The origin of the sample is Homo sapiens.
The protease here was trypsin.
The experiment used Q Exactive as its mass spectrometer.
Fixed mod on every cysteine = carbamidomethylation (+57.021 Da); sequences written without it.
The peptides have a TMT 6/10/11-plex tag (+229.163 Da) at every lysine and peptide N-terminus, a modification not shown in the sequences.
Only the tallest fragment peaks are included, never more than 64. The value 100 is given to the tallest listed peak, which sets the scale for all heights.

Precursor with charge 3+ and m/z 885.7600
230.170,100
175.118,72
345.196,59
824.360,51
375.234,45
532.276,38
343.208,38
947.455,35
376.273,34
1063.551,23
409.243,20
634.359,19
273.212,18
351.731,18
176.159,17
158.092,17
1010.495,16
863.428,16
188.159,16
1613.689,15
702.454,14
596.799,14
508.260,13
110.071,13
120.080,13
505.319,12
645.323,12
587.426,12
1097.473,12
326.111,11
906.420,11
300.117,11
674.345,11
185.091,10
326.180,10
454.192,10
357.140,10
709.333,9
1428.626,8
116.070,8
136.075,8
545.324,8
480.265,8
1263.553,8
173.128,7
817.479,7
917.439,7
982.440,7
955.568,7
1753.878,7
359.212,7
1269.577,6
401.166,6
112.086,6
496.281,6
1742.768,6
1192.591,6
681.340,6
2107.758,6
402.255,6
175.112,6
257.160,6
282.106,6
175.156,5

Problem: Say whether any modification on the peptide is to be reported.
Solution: Yes. Modification list: deamidation on N2.

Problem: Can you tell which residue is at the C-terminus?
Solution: Residue: lysine (K).

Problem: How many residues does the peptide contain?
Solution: 18 residues in total.

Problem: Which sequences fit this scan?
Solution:
1. KN(+0.98)DMDEPPSGDFGGDEEK | firm, 99%

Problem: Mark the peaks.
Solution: 230.170 intact tag, 532.276 b5++, 376.273 y1, 1063.551 b5, 409.243 b3++, 634.359 y3, 351.731 b2++, 1010.495 y7, 863.428 y6, 702.454 b2, 596.799 b6++, 120.080 imm(F), 505.319 y2, 645.323 b7++, 587.426 b1, 454.192 internal-PPSGD, 357.140 internal-PSGD, 817.479 b3, 1269.577 y10, 1192.591 b6

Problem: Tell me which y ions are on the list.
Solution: y1, y2, y3, y6, y7 and y10.